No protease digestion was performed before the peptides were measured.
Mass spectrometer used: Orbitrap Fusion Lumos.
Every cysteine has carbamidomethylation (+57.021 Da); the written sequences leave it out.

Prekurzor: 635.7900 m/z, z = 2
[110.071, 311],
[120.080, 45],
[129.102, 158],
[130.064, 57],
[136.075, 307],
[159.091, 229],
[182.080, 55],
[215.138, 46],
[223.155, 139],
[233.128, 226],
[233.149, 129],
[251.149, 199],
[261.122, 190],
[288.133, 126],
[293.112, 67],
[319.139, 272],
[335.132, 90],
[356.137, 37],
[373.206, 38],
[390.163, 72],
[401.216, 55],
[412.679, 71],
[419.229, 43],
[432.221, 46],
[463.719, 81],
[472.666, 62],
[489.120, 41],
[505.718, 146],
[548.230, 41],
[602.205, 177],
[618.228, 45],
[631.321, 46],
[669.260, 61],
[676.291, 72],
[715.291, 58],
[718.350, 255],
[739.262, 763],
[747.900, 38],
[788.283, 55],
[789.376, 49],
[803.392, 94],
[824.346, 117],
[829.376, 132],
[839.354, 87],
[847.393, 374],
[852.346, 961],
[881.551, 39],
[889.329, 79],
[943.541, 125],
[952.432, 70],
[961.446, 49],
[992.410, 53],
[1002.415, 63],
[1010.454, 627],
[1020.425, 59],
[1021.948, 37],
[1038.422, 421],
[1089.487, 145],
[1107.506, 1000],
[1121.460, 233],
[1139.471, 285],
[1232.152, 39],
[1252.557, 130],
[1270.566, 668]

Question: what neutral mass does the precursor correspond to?
Neutral mass: 1269.565 Da; formula: (m/z − 1.00728) × 2.

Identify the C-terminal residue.
Tyrosine [Y].

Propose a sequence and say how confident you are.
YPYESAQIHY (secure)

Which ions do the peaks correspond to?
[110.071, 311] [H immonium],
[120.080, 45] [?],
[129.102, 158] [?],
[130.064, 57] [?],
[136.075, 307] [Y immonium],
[159.091, 229] [?],
[182.080, 55] [y1],
[215.138, 46] [?],
[223.155, 139] [?],
[233.128, 226] [a2],
[233.149, 129] [?],
[251.149, 199] [?],
[261.122, 190] [b2],
[288.133, 126] [?],
[293.112, 67] [?],
[319.139, 272] [y2],
[335.132, 90] [?],
[356.137, 37] [?],
[373.206, 38] [?],
[390.163, 72] [int PYE],
[401.216, 55] [?],
[412.679, 71] [?],
[419.229, 43] [?],
[432.221, 46] [y3],
[463.719, 81] [?],
[472.666, 62] [?],
[489.120, 41] [?],
[505.718, 146] [?],
[548.230, 41] [int PYESA],
[602.205, 177] [?],
[618.228, 45] [?],
[631.321, 46] [y5],
[669.260, 61] [?],
[676.291, 72] [int PYESAQ],
[715.291, 58] [?],
[718.350, 255] [y6],
[739.262, 763] [?],
[747.900, 38] [?],
[788.283, 55] [?],
[789.376, 49] [?],
[803.392, 94] [?],
[824.346, 117] [?],
[829.376, 132] [y7-H2O],
[839.354, 87] [b7],
[847.393, 374] [y7],
[852.346, 961] [?],
[881.551, 39] [?],
[889.329, 79] [?],
[943.541, 125] [?],
[952.432, 70] [b8],
[961.446, 49] [?],
[992.410, 53] [?],
[1002.415, 63] [?],
[1010.454, 627] [y8],
[1020.425, 59] [?],
[1021.948, 37] [?],
[1038.422, 421] [?],
[1089.487, 145] [b9],
[1107.506, 1000] [y9],
[1121.460, 233] [?],
[1139.471, 285] [?],
[1232.152, 39] [?],
[1252.557, 130] [?],
[1270.566, 668] [precursor]

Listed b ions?
b2, b7, b8 and b9.

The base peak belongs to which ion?
The signal at m/z 1107.506 is annotated y9: the last 9 residues (PYESAQIHY), charge 1+.

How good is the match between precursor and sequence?
Using the theoretical m/z of 635.7906, one obtains an error of -0.9 ppm.